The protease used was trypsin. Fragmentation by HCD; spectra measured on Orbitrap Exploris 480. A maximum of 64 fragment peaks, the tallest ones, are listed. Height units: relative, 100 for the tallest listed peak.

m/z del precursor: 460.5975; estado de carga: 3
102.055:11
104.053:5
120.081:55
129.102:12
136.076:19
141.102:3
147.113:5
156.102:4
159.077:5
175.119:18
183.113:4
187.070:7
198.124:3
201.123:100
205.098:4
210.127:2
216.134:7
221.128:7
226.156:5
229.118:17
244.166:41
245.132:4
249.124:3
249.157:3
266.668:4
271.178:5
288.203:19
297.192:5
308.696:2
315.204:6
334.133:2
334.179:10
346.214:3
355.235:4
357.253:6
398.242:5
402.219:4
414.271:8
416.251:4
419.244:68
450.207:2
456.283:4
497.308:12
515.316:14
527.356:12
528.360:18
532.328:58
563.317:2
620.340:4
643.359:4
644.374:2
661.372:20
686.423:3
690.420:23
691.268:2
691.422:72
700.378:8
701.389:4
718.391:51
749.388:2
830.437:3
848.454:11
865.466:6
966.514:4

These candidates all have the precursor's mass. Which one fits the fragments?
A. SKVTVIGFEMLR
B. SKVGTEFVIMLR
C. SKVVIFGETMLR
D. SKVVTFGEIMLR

D
Matches among the b and y ions: 9 for A, 10 for B, 9 for C and 15 for D.

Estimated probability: 99%
Identified fragments:
* 102.055 = imm E
* 104.053 = imm M
* 120.081 = imm F
* 159.077 = int. GE-CO
* 175.119 = y_1
* 183.113 = int. VT-H2O
* 187.070 = int. GE
* 198.124 = b_2-H2O
* 201.123 = int. VT
* 205.098 = int. FG
* 210.127 = y_3 2+
* 216.134 = b_2
* 221.128 = int. TF-CO
* 245.132 = int. IM
* 249.124 = int. TF
* 249.157 = b_5-H2O 2+
* 266.668 = y_4 2+
* 271.178 = y_2-NH3
* 288.203 = y_2
* 297.192 = b_3-H2O
* 315.204 = b_3
* 402.219 = y_3-NH3
* 414.271 = b_4
* 419.244 = y_3
* 497.308 = b_5-H2O
* 515.316 = b_5
* 532.328 = y_4
* 643.359 = y_5-H2O
* 644.374 = b_6-H2O
* 661.372 = y_5
* 700.378 = y_6-H2O
* 718.391 = y_6
* 830.437 = b_8-H2O
* 848.454 = b_8
* 865.466 = y_7
* 966.514 = y_8